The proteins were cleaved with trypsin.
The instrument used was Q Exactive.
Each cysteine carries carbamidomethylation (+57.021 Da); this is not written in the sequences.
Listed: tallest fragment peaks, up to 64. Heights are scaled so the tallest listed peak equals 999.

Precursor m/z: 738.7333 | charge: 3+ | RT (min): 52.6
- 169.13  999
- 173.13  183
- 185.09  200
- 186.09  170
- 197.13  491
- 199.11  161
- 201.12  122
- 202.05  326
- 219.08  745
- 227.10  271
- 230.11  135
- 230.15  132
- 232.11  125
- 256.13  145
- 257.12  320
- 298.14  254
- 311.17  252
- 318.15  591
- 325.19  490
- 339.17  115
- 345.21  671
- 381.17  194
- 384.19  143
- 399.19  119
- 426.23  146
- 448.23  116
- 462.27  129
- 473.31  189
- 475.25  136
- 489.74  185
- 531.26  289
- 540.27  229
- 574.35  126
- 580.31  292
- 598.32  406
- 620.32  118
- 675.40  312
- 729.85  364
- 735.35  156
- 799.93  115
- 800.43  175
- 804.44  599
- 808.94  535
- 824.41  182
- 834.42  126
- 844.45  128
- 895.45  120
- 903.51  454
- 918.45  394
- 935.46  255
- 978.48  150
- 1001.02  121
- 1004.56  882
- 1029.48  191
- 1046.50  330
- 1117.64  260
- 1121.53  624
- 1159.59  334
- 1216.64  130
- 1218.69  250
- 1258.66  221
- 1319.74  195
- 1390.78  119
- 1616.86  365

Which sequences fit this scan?
PVQTTAPEATTLTVETTKPTK, 99%

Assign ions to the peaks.
169.13 a2, 173.13 int(TV-CO), 197.13 b2, 199.11 int(PT), 201.12 int(TV), 227.10 int(PE), 230.11 int(QT), 230.15 y2-H2O, 298.14 int(APE), 325.19 b3, 345.21 y3, 399.19 int(TAPE), 426.23 b4, 473.31 y4, 574.35 y5, 580.31 b6-H2O, 598.32 b6, 675.40 y6, 799.93 y15-H2O 2+, 800.43 y15-H2O 2+ isotope, 804.44 y7, 808.94 y15 2+, 824.41 b8, 844.45 y16 2+, 895.45 b9, 903.51 y8, 978.48 b10-H2O, 1001.02 y19-NH3 2+, 1004.56 y9, 1117.64 y10, 1218.69 y11, 1319.74 y12, 1390.78 y13, 1616.86 y15

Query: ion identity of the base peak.
The peak at m/z 169.13 comes from a2, that is, the first 2 residues (PV), charge 1+, minus CO.

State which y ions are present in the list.
y3, y4, y5, y6, y7, y8, y9, y10, y11, y12, y13, y15 and y16.

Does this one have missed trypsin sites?
Zero missed sites.

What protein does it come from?
VWFD domain-containing protein (A0A671UB16), residues 1418 to 1438.